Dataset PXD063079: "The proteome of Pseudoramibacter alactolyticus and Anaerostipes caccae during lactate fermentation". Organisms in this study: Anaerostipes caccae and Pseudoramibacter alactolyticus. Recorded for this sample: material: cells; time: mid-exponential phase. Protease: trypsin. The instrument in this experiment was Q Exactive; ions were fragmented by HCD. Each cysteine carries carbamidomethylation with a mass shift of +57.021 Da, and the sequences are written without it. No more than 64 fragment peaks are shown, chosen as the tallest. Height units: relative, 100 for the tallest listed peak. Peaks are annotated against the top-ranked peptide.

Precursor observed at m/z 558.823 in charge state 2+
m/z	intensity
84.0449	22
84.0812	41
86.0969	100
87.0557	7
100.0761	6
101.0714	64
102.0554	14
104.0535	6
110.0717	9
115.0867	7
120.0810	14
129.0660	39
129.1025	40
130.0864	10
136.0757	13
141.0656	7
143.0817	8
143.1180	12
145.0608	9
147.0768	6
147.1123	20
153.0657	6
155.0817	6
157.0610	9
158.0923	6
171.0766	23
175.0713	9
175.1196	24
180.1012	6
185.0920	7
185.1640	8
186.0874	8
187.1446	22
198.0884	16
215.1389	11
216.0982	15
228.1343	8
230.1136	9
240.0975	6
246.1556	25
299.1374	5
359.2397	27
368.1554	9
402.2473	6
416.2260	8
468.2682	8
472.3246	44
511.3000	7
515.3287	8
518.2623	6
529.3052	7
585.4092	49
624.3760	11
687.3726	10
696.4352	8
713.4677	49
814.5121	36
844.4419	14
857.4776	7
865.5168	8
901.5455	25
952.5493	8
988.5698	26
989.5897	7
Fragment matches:
m/z 175.1196: y1
m/z 246.1556: y2
m/z 359.2397: y3
m/z 472.3246: y4
m/z 585.4092: y5
m/z 713.4677: y6
m/z 814.5121: y7
m/z 901.5455: y8
m/z 988.5698: y9
m/z 129.0660: b2
m/z 216.0982: b3
m/z 158.0923: y1-NH3
m/z 696.4352: y6-NH3
m/z 198.0884: b3-H2O
m/z 101.0714: a2
m/z 147.0768: SS-CO internal
m/z 157.0610: SS-H2O internal
m/z 175.0713: SS internal
m/z 230.1136: TQ internal
m/z 84.0449: immonium Q-NH3
m/z 86.0969: immonium L/I
What it could be: {"GASSTQLLIAR": 0.99}
Modifications: none
Chemical formula: C47H85N15O16
Backbone bonds with an ion: 9 of 10
Residues the ladder does not order: G1-A2